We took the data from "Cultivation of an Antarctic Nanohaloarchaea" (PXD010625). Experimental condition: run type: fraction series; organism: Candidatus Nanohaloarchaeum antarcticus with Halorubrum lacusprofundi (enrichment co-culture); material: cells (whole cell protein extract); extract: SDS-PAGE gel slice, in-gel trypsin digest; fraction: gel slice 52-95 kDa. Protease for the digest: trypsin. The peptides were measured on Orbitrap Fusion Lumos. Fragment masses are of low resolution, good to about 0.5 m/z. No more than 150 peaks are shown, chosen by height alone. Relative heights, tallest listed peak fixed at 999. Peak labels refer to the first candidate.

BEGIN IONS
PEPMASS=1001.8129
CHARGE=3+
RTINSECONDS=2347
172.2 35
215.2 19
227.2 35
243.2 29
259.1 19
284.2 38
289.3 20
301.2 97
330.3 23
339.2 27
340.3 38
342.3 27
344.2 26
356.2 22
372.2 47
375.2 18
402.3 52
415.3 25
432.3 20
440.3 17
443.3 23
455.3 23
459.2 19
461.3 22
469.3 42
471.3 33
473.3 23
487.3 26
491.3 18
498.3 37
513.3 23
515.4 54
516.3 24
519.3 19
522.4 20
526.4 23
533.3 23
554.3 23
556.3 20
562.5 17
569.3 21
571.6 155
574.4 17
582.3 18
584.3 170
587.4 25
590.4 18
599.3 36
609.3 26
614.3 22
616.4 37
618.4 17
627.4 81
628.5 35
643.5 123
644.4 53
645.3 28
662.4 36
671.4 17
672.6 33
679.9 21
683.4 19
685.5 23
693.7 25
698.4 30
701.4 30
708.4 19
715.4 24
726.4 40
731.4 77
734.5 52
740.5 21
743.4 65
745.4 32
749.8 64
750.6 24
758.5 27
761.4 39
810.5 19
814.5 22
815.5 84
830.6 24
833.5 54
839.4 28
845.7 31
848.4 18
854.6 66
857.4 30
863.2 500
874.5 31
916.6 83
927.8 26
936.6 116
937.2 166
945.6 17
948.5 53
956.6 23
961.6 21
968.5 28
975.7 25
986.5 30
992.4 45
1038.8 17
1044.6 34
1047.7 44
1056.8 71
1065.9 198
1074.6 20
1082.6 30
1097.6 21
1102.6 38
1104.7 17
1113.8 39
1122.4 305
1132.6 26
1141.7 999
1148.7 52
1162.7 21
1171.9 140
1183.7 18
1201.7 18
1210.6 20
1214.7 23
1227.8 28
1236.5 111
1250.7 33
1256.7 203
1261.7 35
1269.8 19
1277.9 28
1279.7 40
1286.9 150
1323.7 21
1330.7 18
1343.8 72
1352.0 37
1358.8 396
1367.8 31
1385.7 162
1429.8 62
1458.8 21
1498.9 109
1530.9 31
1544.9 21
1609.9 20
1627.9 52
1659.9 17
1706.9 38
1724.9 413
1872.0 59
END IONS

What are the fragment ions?
289.3 → y2 +NR
402.3 → y3 +I
515.4 → y4 +I
643.5 → y5 +K
758.5 → y6 +D
815.5 → y7 +G
916.6 → y8 +T
1141.7 → y10 +PQ
571.6 → y10^2
1256.7 → y11 +D
1385.7 → y12 +E
1498.9 → y13 +L
1627.9 → y14 +E
814.5 → y14^2
1724.9 → y15 +P
863.2 → y15^2
1872.0 → y16 +F
936.6 → y16^2
1065.9 → y18^2 +EE
1122.4 → y19^2 +L
1171.9 → y20^2 +V
1286.9 → y22^2 +TE
172.2 → b2 +GN
301.2 → b3 +E
533.3 → b5 +MT
662.4 → b6 +E
761.4 → b7 +V
1132.6 → b10 +LEE
1279.7 → b11 +F
740.5 → y6-H2O
743.4 → b7-H2O
857.4 → b8-NH3
986.5 → b9-NH3
1236.5 → y21^2 or b22-H2O^2

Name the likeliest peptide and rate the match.
GNEMTEVLEEFPELEDPQTGDKIINR [almost certain]

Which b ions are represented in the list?
b2, b3, b5, b6, b7, b10 and b11.